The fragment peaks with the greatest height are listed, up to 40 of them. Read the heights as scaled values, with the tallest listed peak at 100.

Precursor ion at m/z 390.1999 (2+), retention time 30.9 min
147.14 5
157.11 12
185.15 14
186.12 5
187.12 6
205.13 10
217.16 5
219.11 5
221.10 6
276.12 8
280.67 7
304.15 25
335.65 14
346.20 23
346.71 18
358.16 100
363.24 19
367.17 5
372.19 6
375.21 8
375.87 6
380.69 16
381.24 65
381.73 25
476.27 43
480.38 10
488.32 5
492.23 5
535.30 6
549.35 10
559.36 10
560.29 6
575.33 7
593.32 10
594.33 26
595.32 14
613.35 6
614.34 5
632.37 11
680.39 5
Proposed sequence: M[+15.9949]GVLSEK (prob. 99%)
Modified residues: oxidation on M1
Monoisotopic mass: 778.3895 Da
Error: -5.4 ppm
Share of listed intensity explained: 37%
Source protein: GS catalytic domain-containing protein (AB1Y20_014018, A0AB34II45)
Species: Prymnesium parvum
Precursor neutral mass: 778.385 Da
Residues the ladder does not order: S5-E6
Peak assignments:
147.14 5 y1+
157.11 12 unknown
185.15 14 unknown
186.12 5 unknown
187.12 6 b2-H2O+
205.13 10 b2+
217.16 5 unknown
219.11 5 unknown
221.10 6 unknown
276.12 8 y2+ or a3+
280.67 7 unknown
304.15 25 b3+
335.65 14 unknown
346.20 23 y3-NH3+
346.71 18 unknown
358.16 100 unknown
363.24 19 y3+
367.17 5 unknown
372.19 6 unknown
375.21 8 unknown
375.87 6 unknown
380.69 16 unknown
381.24 65 p-H2O++
381.73 25 unknown
476.27 43 y4+
480.38 10 unknown
488.32 5 unknown
492.23 5 unknown
535.30 6 unknown
549.35 10 unknown
559.36 10 unknown
560.29 6 unknown
575.33 7 y5+
593.32 10 unknown
594.33 26 unknown
595.32 14 unknown
613.35 6 unknown
614.34 5 unknown
632.37 11 y6+
680.39 5 unknown

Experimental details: The sample was prepared from Prymnesium parvum. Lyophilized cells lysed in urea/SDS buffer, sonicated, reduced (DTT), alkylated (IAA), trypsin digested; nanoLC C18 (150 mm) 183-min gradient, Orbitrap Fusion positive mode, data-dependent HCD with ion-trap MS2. Sample details: strain: 12B1; material: lyophilized cell pellet; extract: tryptic peptides (urea/SDS lysate). Cleaved with trypsin. Run on Orbitrap Fusion, fragmented with CID. Fragment tolerance: 0.5 m/z.